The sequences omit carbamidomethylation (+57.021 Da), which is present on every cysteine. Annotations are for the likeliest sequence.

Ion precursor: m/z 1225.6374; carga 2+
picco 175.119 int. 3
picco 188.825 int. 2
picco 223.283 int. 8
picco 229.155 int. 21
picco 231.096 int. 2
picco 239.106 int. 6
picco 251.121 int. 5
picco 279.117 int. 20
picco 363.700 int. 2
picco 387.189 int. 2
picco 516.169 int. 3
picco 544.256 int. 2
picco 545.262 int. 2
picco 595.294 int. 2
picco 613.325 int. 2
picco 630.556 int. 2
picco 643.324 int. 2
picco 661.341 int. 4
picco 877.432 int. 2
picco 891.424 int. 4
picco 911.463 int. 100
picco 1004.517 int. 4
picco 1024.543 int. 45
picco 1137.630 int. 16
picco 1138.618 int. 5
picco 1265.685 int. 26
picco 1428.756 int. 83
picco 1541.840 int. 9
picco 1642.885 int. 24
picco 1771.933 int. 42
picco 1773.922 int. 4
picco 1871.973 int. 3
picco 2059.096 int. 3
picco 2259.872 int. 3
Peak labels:
| m/z | ion |
|---|---|
| 175.119 | y1 +R |
| 911.463 | y7 |
| 1024.543 | y8 +I |
| 1137.630 | y9 +I |
| 1265.685 | y10 +Q |
| 1428.756 | y11 +Y |
| 1541.840 | y12 +I |
| 1642.885 | y13 +T |
| 1771.933 | y14 +E |
| 2059.096 | y17 +STV |
| 279.117 | b2 +MF |
| 661.341 | b6-H2O |
| 891.424 | b8-H2O |
| 1004.517 | b9-H2O |
| 251.121 | a2 |
| 231.096 | internal ET |
Best match: MFISTVETIYQIIPYYEALR
Reliability: near certain
Also possible: -
Molecular formula: C116H176N24O32S | Precursor error: -0.0 ppm | Intensity explained: 84% | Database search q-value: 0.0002 | Neutral mass: 2449.260 Da

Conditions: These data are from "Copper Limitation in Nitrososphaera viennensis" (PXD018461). Material from Nitrososphaera viennensis EN76 was analysed. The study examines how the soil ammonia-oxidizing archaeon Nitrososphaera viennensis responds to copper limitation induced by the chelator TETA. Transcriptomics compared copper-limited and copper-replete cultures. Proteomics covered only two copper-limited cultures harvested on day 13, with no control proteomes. Sample conditions: strain: EN76; material: cells; treatment: copper limitation (TETA chelator); time: 13 days; extract: TRIzol protein extract. The protease used was trypsin. Measurements were performed with Q Exactive Plus as the instrument. Charge deconvolution was applied to those fragments whose charge was readable.